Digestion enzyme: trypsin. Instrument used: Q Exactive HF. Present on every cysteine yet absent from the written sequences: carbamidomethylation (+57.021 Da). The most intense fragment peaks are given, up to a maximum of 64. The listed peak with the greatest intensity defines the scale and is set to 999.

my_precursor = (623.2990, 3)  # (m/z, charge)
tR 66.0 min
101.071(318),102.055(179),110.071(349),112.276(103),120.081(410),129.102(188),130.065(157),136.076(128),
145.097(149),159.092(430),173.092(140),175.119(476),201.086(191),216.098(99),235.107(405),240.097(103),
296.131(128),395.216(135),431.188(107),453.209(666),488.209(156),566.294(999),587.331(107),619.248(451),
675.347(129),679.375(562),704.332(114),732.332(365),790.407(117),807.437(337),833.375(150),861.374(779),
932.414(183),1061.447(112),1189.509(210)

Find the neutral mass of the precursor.
1866.875 Da, where the mass equals 3 times (m/z − 1.00728).

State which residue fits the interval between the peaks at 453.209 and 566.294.
Observed 113.085, residue mass 113.084, matched to leucine or isoleucine (L/I).

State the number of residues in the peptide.
A total of 15 residues.

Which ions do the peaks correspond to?
101.071 imm Q, 102.055 imm E, 136.076 imm Y, 173.092 internal-EA-28, 175.119 y1, 201.086 internal-EA, 395.216 y6-18^2, 431.188 b7^2, 453.209 y3, 488.209 b4, 566.294 y4, 619.248 b5, 679.375 y5, 732.332 b6, 790.407 y6-17, 807.437 y6, 833.375 a7, 861.374 b7, 932.414 b8, 1061.447 b9, 1189.509 b10

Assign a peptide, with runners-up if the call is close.
1. SREDMIEAEQIIYDR (99%)

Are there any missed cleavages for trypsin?
The number of missed sites is 1: after R2.

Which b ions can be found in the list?
b4, b5, b6, b7, b8, b9 and b10.

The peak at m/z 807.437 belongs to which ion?
The peak at m/z 807.437 is assigned to y6, which represents the last 6 residues (QIIYDR), charge 1+.